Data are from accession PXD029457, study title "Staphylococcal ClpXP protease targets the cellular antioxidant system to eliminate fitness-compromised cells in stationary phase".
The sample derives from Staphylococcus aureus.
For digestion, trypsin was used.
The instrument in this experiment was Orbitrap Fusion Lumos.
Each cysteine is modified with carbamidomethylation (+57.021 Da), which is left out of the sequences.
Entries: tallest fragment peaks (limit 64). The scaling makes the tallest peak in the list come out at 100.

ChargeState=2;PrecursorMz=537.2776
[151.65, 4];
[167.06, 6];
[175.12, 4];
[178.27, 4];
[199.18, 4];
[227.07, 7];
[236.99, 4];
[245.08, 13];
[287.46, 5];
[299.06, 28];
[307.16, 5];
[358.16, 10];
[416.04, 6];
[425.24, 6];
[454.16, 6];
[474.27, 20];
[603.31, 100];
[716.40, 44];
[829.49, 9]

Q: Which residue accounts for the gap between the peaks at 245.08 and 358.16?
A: The residue matching the gap of 113.08 is leucine or isoleucine (L/I), residue mass 113.08.

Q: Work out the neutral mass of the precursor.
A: Computed: 1072.541 Da. Method: (m/z − 1.00728) × 2.

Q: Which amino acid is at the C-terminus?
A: Arginine, written R.

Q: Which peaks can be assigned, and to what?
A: y1 175.12, y4 474.27, y5 603.31, y6 716.40, y7 829.49, b2 245.08, b3 358.16, b2-H2O 227.07

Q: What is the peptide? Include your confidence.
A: EDLIEEVAR (prob. 0.99)